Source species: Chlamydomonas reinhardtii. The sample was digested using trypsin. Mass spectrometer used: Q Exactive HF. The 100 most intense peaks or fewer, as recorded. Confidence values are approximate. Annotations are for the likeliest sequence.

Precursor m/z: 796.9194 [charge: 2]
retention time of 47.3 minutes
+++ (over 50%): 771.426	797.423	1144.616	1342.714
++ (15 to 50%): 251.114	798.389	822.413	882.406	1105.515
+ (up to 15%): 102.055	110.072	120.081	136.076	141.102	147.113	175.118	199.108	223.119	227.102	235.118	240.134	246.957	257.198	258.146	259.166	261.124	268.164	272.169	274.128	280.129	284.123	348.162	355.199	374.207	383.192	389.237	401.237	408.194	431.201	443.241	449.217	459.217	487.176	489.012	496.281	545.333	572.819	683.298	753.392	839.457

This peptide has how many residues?
The peptide has 14 residues.

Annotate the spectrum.
147.113 = y1; 389.237 = y3; 545.333 = y5; 771.426 = y7; 1144.616 = y10; 572.819 = y10^2+; 1342.714 = y12; 251.114 = b2; 348.162 = b3; 449.217 = b4; 822.413 = b7; 1105.515 = b10; 258.146 = y2-H2O; 431.201 = b4-H2O; 223.119 = a2; 199.108 = PT internal; 227.102 = PE internal; 235.118 = HP internal; 261.124 = PY internal; 284.123 = PEG internal; 374.207 = PYL internal; 383.192 = PEGV internal; 102.055 = imm. E; 110.072 = imm. H; 136.076 = imm. Y

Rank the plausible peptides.
[Acetyl]-AHPTPYLPEGVLEK, probability 0.99

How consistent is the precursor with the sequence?
The calculated m/z is 796.9196, so the error is -0.2 ppm.

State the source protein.
TLC domain-containing protein (CHLRE_08g358531v5, A0A2K3DG53), residues 2 to 15.